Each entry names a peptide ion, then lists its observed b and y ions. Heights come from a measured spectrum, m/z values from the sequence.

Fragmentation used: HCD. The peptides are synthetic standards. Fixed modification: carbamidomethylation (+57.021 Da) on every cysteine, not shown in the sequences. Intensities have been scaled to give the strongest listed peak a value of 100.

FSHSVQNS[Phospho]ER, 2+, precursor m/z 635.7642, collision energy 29
[175.119,26%] "y(1)"
[235.108,12%] "b(2)"
[304.162,40%] "y(2)"
[372.167,74%] "b(3)"
[459.199,39%] "b(4)"
[518.714,100%] "y(8)++"
[558.267,26%] "b(5)"
[562.230,40%] "y(9)++"
[686.326,16%] "b(6)"
[812.330,29%] "y(6)"
[899.362,76%] "y(7)"
[1036.421,15%] "y(8)"

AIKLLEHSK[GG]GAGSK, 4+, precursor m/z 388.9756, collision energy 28
[146.087,3%] "y(3)++"
[147.113,40%] "y(1)"
[181.605,3%] "y(4)++"
[185.128,43%] "b(2)"
[234.145,20%] "y(2)"
[291.166,100%] "y(3)"
[313.223,5%] "b(3)"
[334.721,2%] "b(6)++"
[362.203,32%] "y(4)"
[378.893,22%] "b(9)+++"
[403.250,20%] "b(7)++"
[414.226,2%] "y(11)+++"
[419.225,85%] "y(5)"
[421.579,6%] "b(11)+++"
[426.307,31%] "b(4)"
[443.230,25%] "y(8)++"
[446.766,6%] "b(8)++"
[456.925,65%] "y(12)+++"
[469.597,12%] "b(13)+++"
[494.619,12%] "y(13)+++"
[539.392,12%] "b(5)"
[564.294,76%] "y(10)++"
[567.835,8%] "b(9)++"
[620.836,64%] "y(11)++"
[661.363,9%] "y(6)"
[668.434,16%] "b(6)"
[684.883,15%] "y(12)++"
[748.395,14%] "y(7)"
[805.493,4%] "b(7)"
[885.454,5%] "y(8)"
[1014.496,5%] "y(9)"

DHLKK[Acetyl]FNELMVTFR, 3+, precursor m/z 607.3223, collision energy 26
[175.119,4%] "y(1)"
[253.093,28%] "b(2)"
[322.187,4%] "y(2)"
[327.176,4%] "y(5)++"
[332.692,1%] "b(5)++"
[366.177,10%] "b(3)"
[406.227,6%] "b(6)++"
[423.235,26%] "y(3)"
[463.248,6%] "b(7)++"
[494.272,1%] "b(4)"
[505.260,7%] "y(8)++"
[522.303,50%] "y(4)"
[527.769,37%] "b(8)++"
[584.311,33%] "b(9)++"
[649.832,14%] "b(10)++"
[653.344,100%] "y(5)"
[663.847,1%] "y(10)++"
[664.378,4%] "b(5)"
[699.366,5%] "b(11)++"
[727.895,15%] "y(11)++"
[766.428,40%] "y(6)"
[784.437,32%] "y(12)++"
[811.446,6%] "b(6)"
[895.471,16%] "y(7)"
[925.489,2%] "b(7)"
[1009.514,7%] "y(8)"
[1054.532,6%] "b(8)"
[1156.582,4%] "y(9)"
[1167.616,4%] "b(9)"
[1326.688,1%] "y(10)"

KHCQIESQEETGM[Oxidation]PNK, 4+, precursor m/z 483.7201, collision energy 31
[147.113,17%] "y(1)"
[179.608,7%] "y(3)++"
[261.156,11%] "y(2)"
[266.161,8%] "b(2)"
[277.629,6%] "b(4)++"
[332.160,11%] "y(6)++"
[334.171,8%] "b(5)++"
[358.208,100%] "y(3)"
[398.692,26%] "b(6)++"
[426.192,4%] "b(3)"
[442.208,23%] "b(7)++"
[461.203,5%] "y(8)++"
[505.244,10%] "y(4)"
[506.237,31%] "b(8)++"
[554.250,15%] "b(4)"
[562.265,48%] "y(5)"
[570.759,28%] "b(9)++"
[635.280,8%] "b(10)++"
[663.313,54%] "y(6)"
[667.334,18%] "b(5)"
[714.315,5%] "b(12)++"
[792.356,14%] "y(7)"
[796.377,21%] "b(6)"
[883.409,9%] "b(7)"
[1011.468,5%] "b(8)"
[1140.510,4%] "b(9)"

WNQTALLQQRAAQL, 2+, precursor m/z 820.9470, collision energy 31
[260.160,14%] "y(2)"
[301.130,44%] "b(2)"
[429.188,25%] "b(3)"
[530.236,7%] "b(4)"
[558.336,24%] "y(5)"
[601.273,8%] "b(5)"
[686.394,45%] "y(6)"
[714.357,9%] "b(6)"
[755.400,2%] "b(13)++"
[814.453,96%] "y(7)"
[927.537,100%] "y(8)"
[1040.621,86%] "y(9)"
[1111.658,81%] "y(10)"
[1212.706,79%] "y(11)"
[1239.659,7%] "b(10)"
[1310.696,5%] "b(11)"
[1340.765,42%] "y(12)"
[1381.734,14%] "b(12)"
[1454.807,17%] "y(13)"